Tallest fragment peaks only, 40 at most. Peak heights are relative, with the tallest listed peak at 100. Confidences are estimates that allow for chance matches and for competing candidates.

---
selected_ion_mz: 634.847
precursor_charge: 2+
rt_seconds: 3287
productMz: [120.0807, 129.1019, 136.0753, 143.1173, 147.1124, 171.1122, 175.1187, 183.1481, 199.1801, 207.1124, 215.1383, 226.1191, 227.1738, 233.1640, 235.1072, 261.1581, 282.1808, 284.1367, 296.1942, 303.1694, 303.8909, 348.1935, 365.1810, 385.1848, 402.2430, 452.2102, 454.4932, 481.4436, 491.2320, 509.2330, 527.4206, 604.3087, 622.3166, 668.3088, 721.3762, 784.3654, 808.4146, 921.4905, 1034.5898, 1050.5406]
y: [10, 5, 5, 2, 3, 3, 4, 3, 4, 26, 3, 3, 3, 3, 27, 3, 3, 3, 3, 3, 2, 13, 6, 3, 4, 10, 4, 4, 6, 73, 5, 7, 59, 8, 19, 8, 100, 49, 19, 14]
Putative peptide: SFLISVLGSW[+31.9898]K
Conf.: 90%
Mods: dioxidation on W10
Chemical formula: C60H93N13O17
Theoretical neutral mass: 1267.6812 Da
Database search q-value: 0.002
Protein match: VHS domain-containing protein (PPAR00522_LOCUS4431, A0A7S0YBW1)
Precursor neutral mass: 1267.679 Da
Order taken from the database: S1-F2
Ion assignments: y7+ (808.4146), y4+ (509.2330), y5+ (622.3166), y8+ (921.4905), b2+ (235.1072), a2+ (207.1124), y6+ (721.3762), y9+ (1034.5898), b3+ (348.1935), immonium F (120.0807), y3+ (452.2102), y5-H2O+ (604.3087), y2+ (365.1810), y1-H2O+ (129.1019), internal-LI-CO (199.1801), internal-FL-CO (233.1640), internal-FL (261.1581), y1+ (147.1124), internal-LI (227.1738), internal-LG (171.1122), internal-LG-CO (143.1173)

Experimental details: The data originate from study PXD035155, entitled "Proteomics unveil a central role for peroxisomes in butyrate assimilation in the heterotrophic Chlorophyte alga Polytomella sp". Taxonomy: Polytomella sp. SAG 198.80. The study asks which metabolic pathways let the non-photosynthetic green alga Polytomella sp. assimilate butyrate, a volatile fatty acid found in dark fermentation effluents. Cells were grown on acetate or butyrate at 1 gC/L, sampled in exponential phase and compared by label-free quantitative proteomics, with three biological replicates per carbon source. The sample: strain: SAG 198.80; material: cells; medium: HBP medium with butyrate (1 gC/L); time: exponential growth phase. Peptides were generated by digestion with trypsin. The spectra were recorded on Q Exactive HF.